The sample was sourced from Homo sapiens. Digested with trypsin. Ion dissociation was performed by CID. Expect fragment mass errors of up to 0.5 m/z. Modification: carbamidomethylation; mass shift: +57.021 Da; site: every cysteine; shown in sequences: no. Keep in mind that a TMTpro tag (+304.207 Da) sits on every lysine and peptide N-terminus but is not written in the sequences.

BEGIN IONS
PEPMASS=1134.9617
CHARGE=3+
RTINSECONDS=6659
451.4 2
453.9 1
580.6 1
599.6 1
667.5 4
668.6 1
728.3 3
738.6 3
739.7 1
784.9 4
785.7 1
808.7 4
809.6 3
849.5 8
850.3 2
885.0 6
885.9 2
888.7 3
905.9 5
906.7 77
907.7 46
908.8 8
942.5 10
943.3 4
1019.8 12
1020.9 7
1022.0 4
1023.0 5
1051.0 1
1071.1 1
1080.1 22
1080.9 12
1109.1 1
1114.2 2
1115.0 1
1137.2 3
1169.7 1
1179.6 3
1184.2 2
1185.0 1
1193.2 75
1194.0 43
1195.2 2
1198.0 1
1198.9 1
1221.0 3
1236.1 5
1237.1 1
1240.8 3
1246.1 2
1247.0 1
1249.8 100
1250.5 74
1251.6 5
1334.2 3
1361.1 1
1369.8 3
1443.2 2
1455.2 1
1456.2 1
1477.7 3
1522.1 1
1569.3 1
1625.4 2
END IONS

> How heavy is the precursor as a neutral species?
Using (m/z − 1.00728) × 3, the mass is 3401.863 Da.

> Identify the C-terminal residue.
It is lysine (K).

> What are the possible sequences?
{"AKPYEGSILEADCDILIPAASEK": "99%"}

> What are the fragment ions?
451.4 [y1] | 667.5 [y3] | 668.6 [y3 M+1] | 728.3 [b8 2+] | 738.6 [y4] | 739.7 [y4 M+1] | 784.9 [b9 2+] | 808.7 [b2] | 849.5 [b10 2+] | 905.9 [b3] | 906.7 [y6] | 907.7 [y6 M+1] | 1019.8 [y7] | 1020.9 [y7 M+1]

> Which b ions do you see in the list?
b2, b3, b8, b9 and b10.

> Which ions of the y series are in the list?
y1, y3, y4, y6 and y7.

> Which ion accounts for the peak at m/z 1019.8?
m/z 1019.8 = y7; the last 7 residues (IPAASEK), charge 1+.